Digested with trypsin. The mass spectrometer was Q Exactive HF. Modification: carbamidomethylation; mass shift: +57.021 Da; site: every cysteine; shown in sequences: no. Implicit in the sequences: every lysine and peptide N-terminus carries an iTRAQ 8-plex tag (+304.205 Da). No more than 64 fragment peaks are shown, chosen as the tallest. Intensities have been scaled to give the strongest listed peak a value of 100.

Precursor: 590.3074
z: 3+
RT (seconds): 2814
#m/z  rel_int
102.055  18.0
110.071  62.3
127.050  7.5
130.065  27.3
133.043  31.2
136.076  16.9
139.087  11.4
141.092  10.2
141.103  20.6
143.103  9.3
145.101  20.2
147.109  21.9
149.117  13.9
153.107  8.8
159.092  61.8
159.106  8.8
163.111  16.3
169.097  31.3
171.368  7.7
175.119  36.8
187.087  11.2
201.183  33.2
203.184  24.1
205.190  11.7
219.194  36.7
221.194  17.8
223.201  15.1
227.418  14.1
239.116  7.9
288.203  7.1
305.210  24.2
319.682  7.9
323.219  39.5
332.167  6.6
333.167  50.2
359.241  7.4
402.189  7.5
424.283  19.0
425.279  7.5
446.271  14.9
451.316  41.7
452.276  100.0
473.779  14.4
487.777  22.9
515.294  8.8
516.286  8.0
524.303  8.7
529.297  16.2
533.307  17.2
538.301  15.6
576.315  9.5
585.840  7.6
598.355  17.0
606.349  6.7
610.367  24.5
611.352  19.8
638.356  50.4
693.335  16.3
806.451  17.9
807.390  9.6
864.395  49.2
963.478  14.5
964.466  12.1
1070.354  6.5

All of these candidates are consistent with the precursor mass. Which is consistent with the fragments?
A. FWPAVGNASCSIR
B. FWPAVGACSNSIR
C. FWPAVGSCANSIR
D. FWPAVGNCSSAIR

The answer is D. Count of matched b and y ions: 9 for A, 9 for B, 8 for C and 12 for D.

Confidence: 99%
Labelled peaks: b(1) 452.276 | Imm-W 159.092 | b(2) 638.356 | y(8) 864.395 | y(1) 175.119 | Imm-C(cam) 133.043 | a(2) 610.367 | a(1) 424.283 | b(4) 806.451 | y(5) 533.307 | y(6) 693.335 | y(4) 446.271 | y(9) 963.478 | y(7) 807.390 | y(5)-18 515.294 | y(5)-17 516.286 | y(3) 359.241 | y(2) 288.203